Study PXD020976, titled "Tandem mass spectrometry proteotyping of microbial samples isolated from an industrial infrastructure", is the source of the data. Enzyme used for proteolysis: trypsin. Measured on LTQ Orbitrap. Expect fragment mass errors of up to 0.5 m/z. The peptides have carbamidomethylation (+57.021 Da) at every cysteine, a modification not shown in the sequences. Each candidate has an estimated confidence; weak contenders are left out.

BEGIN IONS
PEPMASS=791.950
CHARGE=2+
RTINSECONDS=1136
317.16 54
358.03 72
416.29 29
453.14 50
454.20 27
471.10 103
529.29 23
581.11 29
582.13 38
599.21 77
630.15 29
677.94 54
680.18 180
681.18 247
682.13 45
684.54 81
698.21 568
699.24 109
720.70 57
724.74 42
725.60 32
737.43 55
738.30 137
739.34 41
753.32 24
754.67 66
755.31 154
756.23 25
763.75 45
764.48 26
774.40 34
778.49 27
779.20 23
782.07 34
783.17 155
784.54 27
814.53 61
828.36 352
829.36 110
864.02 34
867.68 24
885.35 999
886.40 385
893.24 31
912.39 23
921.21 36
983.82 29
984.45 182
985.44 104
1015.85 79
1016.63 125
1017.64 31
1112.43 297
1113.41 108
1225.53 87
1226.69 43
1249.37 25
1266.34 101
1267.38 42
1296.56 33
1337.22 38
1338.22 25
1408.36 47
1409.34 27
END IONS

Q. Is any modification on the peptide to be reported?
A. No, none to report.

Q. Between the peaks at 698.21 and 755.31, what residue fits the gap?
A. The gap equals 57.10 and corresponds to glycine (G), which has a residue mass of 57.02.

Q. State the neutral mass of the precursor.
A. 1581.885 Da = 2 × (m/z − 1.00728).

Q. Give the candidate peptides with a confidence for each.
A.
#1 NTAAIQVGPTTLVAAR (confident, 99%)

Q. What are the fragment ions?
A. 317.16: y3; 529.29: y5; 630.15: y6; 828.36: y8; 885.35: y9; 984.45: y10; 1112.43: y11; 1225.53: y12; 1296.56: y13; 684.54: y14++; 358.03: b4; 471.10: b5; 599.21: b6; 698.21: b7; 755.31: b8; 453.14: b5-H2O; 581.11: b6-H2O; 582.13: b6-NH3; 680.18: b7-H2O; 681.18: b7-NH3; 738.30: b8-NH3; 682.13: b7-NH3 M+1; 699.24: b7 M+1; 739.34: b8-NH3 M+1; 756.23: b8 M+1; 829.36: y8 M+1; 886.40: y9 M+1; 985.44: y10 M+1; 1113.41: y11 M+1; 1226.69: y12 M+1

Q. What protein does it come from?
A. Periplasmic chaperone PpiD (C0Q88_21820, A0A2N4TL54, Ralstonia pickettii), residues 505 to 520; the same sequence is also encoded elsewhere (other genes: 3).